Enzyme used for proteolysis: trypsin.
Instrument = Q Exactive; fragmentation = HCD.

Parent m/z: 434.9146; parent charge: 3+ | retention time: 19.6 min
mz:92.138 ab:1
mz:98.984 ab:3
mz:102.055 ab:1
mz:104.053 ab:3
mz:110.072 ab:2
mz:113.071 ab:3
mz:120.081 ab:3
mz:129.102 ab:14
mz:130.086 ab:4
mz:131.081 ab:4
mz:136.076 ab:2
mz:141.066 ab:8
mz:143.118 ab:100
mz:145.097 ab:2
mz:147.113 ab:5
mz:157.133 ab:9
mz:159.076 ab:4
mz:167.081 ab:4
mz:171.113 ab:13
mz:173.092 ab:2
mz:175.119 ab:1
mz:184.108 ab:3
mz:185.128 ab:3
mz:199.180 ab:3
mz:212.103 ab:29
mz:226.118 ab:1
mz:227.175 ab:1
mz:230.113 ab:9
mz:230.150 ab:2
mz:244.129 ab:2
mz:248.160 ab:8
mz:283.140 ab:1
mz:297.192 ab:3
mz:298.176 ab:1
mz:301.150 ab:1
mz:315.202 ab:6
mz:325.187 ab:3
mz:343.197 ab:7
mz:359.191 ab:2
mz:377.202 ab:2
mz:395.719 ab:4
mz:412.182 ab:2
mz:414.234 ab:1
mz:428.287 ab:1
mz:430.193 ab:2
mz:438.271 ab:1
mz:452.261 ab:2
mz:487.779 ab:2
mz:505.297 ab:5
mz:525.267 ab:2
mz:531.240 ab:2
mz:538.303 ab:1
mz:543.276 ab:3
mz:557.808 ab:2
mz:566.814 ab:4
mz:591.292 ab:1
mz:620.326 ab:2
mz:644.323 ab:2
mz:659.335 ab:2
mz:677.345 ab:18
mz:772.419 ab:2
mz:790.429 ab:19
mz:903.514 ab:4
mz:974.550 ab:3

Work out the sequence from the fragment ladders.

Precursor (3+) at m/z 434.9146: neutral mass 1301.722 Da.

For the y series, read from the C-terminus and start from water plus a proton (19.018):
y1 147.113: +128.095 = K
y2 248.160: +101.047 = T
y3 377.202: +129.042 = E
y4 505.297: +128.095 = K
y5 620.326: +115.029 = D
y6 677.345: +57.019 = G
y7 790.429: +113.084 = L/I
y8 903.514: +113.085 = L/I
y9 974.550: +71.036 = A
From the last y ion up to MH+: 328.18 = unidentified residues

Partial sequence: <328.18>ALLGDKETK. L = Leu or Ile.

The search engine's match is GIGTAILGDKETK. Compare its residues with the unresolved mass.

328.18: GIGT, 328.175 by calculation
Total: 1301.719 Da calculated, 1301.722 Da from the precursor.

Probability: 0.99
Peak identities:
* 102.055 = imm(E)
* 129.102 = y1-H2O
* 130.086 = y1-NH3
* 131.081 = int GT-CO
* 141.066 = int GT-H2O
* 143.118 = a2
* 145.097 = int TA-CO
* 147.113 = y1
* 157.133 = int AI-CO
* 159.076 = int GT
* 171.113 = b2
* 173.092 = int TA
* 185.128 = int AI
* 199.180 = int IL-CO
* 212.103 = int GTA-H2O
* 227.175 = int IL
* 230.113 = int GTA
* 230.150 = y2-H2O
* 244.129 = int DK
* 248.160 = y2
* 301.150 = int GDK
* 343.197 = int IGTA
* 359.191 = y3-H2O
* 377.202 = y3
* 395.719 = y7²⁺
* 414.234 = int LGDK
* 430.193 = int GDKE
* 452.261 = y8²⁺
* 487.779 = y9²⁺
* 505.297 = y4
* 538.303 = y10²⁺
* 557.808 = y11-H2O²⁺
* 566.814 = y11²⁺
* 620.326 = y5
* 659.335 = y6-H2O
* 677.345 = y6
* 772.419 = y7-H2O
* 790.429 = y7
* 903.514 = y8
* 974.550 = y9